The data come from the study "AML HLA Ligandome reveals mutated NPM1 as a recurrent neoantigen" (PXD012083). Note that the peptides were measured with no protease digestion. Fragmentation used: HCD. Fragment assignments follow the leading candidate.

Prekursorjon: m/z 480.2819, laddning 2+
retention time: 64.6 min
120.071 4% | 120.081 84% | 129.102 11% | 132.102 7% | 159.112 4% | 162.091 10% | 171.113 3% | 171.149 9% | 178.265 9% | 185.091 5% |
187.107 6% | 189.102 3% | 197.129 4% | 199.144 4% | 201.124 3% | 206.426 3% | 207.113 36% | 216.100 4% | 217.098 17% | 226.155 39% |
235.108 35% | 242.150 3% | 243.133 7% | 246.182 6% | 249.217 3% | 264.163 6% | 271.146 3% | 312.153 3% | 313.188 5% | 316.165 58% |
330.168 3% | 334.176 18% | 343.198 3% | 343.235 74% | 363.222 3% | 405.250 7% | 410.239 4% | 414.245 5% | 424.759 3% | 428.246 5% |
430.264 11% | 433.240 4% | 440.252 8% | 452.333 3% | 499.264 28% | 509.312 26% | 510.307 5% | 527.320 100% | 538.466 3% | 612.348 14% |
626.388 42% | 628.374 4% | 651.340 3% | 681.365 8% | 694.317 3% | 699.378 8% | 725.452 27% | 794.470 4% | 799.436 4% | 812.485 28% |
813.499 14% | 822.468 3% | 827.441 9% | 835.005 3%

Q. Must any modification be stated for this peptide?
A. No.

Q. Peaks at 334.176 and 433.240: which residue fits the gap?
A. The residue mass of valine (V) is 99.068, which matches the gap of 99.064.

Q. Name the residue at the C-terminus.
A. Valine, V.

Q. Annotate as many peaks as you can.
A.
y2 +KV	246.182
y3 +P	343.235
y4 +S	430.264
y5 +P	527.320
y5(2+)	264.163
y6 +V	626.388
y7 +V	725.452
y8 +S	812.485
b2 +FS	235.108
b3 +V	334.176
b4 +V	433.240
y5-H2O	509.312
y8-H2O	794.470
b2-H2O	217.098
b3-H2O	316.165
a2	207.113
a4	405.250
int SV-CO	159.112
int VV-CO	171.149
int PS	185.091
int SV	187.107
int VP	197.129
int VV	199.144
int PK	226.155
int SPK	313.188
int PSPK	410.239
Imm-F	120.081

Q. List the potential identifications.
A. FSVVPSPKV [99%]